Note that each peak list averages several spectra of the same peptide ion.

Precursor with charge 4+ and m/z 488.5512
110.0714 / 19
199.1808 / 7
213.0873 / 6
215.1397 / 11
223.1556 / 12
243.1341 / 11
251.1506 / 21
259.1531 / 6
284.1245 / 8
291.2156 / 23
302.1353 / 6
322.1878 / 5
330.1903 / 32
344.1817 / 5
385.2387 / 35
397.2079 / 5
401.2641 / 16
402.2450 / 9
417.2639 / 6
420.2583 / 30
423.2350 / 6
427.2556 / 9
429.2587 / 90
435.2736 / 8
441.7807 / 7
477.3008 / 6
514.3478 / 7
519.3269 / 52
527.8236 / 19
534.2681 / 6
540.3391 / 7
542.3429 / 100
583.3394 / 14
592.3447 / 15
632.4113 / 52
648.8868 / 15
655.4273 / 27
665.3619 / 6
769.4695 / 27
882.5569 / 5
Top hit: [+144.1021]-NAVLILETALHLVEK[+144.1021]
Conf.: 99%
Modified residues: an iTRAQ 4-plex tag on the N-terminus and an iTRAQ 4-plex tag on K15
Calculated mass: 1950.1757 Da
Explained intensity: 93%
Cleavages seen: 14 of 14
Order taken from the database: none
Peak identities: 110.0714 is Imm-H | 215.1397 is internal LE-CO | 223.1556 is internal LH-CO | 243.1341 is internal LE | 251.1506 is internal LH | 259.1531 is b1 | 284.1245 is internal ETA-H2O | 291.2156 is y1 | 302.1353 is internal ETA | 322.1878 is internal ALH | 330.1903 is b2 | 344.1817 is internal LET | 385.2387 is y5++ | 401.2641 is a3 | 402.2450 is y2-H2O | 420.2583 is y2 | 423.2350 is internal TALH | 429.2587 is b3 | 435.2736 is internal ALHL | 441.7807 is y6++ | 477.3008 is y7++ | 514.3478 is a4 | 519.3269 is y3 | 527.8236 is y8++ | 542.3429 is b4 | 583.3394 is y9-H2O++ | 592.3447 is y9++ | 632.4113 is y4 | 648.8868 is y10++ | 655.4273 is b5 | 769.4695 is y5 | 882.5569 is y6

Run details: Sample from Plasmodium falciparum. Fragmentation by HCD.